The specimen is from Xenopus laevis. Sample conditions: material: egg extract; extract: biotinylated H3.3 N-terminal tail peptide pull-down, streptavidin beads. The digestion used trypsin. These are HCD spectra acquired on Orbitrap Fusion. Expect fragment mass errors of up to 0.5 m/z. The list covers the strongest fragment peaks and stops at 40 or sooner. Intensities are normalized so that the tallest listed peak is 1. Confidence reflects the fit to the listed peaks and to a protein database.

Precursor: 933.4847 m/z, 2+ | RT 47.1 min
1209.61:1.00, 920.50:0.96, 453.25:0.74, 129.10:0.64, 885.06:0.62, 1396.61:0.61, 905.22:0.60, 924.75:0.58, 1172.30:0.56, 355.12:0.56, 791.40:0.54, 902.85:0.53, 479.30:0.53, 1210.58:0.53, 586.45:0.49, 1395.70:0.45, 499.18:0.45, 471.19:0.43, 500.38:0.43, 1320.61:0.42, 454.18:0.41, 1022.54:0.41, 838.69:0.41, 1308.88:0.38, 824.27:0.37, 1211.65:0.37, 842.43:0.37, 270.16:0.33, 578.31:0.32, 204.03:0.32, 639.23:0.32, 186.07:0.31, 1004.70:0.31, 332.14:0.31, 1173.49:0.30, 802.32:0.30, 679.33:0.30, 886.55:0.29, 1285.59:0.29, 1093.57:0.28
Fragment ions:
204.03,y(2)
332.14,y(3)
479.30,y(4)
578.31,y(5)
679.33,y(6)
1209.61,y(11)
1308.88,y(12)
1395.70,y(13)
791.40,y(15)²⁺
471.19,b(5)
129.10,y(1)-H2O
186.07,y(2)-H2O
453.25,b(5)-H2O
639.23,b(7)-H2O
924.75,parent-H2O²⁺
1210.58,y(11) M+1
Peptide call: EGVNASVSTDVQTVFKGK
Estimated probability: 99%
Monoisotopic mass: 1864.9531 Da; Error: +1.0 ppm; Bond coverage: 9 of 17; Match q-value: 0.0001; Observed mass: 1864.955 Da; Residues whose order the peaks leave open: E1-V3, N4-A5, S8-Q12, G17-K18